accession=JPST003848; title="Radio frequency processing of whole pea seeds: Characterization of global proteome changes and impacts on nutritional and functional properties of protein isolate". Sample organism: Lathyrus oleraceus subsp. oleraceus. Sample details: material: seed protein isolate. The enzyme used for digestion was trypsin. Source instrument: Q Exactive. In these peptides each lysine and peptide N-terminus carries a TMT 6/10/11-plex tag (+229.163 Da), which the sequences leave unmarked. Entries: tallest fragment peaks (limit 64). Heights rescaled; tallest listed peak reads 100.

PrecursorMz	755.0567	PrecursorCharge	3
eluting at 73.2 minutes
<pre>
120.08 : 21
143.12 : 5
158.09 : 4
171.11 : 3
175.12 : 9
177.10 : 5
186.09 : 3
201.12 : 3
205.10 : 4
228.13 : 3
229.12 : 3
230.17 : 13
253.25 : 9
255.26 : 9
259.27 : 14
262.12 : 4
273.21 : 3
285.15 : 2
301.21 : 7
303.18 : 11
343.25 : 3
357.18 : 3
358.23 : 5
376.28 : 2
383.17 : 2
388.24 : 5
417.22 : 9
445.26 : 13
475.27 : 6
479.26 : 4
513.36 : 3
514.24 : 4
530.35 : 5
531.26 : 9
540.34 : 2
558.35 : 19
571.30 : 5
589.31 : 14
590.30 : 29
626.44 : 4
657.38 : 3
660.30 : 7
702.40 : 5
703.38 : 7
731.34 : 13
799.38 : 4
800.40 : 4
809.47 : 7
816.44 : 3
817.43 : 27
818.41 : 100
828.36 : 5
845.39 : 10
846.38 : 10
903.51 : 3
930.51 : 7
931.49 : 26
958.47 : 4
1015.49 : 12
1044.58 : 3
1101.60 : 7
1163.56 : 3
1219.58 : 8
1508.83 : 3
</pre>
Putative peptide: ASSN[+0.9840]LDLLGFGINAENNQR, probability 0.70
Neutral mass: 2262.148 Da
What each peak is: 175.12 is y1 +R, 303.18 is y2 +Q, 417.22 is y3 +N, 531.26 is y4 +N, 660.30 is y5 +E, 731.34 is y6 +A, 845.39 is y7 +N, 958.47 is y8 +I, 1015.49 is y9 +G, 1219.58 is y11 +GF, 301.21 is b1 +A, 388.24 is b2 +S, 475.27 is b3 +S, 590.30 is b4 +N[+0.9840], 703.38 is b5 +L, 818.41 is b6 +D, 931.49 is b7 +L, 1044.58 is b8 +L, 1101.60 is b9 +G, 158.09 is y1-NH3, 514.24 is y4-NH3, 828.36 is y7-NH3, 800.40 is b6-H2O, 273.21 is a1, 143.12 is LG-CO internal, 171.11 is LG internal, 177.10 is GF-CO internal, 186.09 is NA internal, 201.12 is N[+0.9840]L-CO internal, 205.10 is GF internal, 228.13 is IN internal, 229.12 is N[+0.9840]L internal, 262.12 is GFG internal, 285.15 is GIN internal, 120.08 is immonium F, 230.17 is tag ion